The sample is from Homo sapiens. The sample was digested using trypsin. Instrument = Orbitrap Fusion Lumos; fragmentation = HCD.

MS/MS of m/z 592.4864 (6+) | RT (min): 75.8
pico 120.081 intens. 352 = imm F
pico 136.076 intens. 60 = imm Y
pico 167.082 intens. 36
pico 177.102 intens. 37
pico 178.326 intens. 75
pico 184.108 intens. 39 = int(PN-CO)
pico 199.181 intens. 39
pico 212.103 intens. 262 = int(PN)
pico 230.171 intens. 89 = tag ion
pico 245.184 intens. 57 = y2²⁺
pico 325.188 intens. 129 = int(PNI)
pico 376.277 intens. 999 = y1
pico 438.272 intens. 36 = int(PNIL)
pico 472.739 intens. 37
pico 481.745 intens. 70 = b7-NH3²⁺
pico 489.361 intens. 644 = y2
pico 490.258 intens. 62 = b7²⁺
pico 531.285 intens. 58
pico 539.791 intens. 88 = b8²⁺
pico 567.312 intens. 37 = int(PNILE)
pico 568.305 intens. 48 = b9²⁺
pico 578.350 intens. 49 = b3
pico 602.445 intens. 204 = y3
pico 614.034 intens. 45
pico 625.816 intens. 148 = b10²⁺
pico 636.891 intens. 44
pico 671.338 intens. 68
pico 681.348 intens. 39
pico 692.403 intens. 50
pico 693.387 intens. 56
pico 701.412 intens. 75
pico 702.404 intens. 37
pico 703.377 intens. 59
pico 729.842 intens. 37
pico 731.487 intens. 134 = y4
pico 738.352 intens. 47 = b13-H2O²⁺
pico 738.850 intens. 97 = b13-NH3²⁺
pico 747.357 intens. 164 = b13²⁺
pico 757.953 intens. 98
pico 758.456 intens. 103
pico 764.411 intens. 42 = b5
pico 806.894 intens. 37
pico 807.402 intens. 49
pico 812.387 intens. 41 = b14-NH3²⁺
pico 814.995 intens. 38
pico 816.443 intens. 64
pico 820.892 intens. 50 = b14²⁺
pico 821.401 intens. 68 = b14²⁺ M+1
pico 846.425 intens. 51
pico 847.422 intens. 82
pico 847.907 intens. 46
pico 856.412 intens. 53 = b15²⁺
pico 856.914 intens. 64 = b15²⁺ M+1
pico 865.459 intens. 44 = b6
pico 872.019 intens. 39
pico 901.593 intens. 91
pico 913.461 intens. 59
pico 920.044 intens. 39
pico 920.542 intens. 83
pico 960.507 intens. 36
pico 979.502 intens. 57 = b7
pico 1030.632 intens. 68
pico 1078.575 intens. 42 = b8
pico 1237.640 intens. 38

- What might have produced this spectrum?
  YGK[TMT6plex]DATNVGDEGGFAPNILENNEALELLK[TMT6plex] - fairly confident, 90%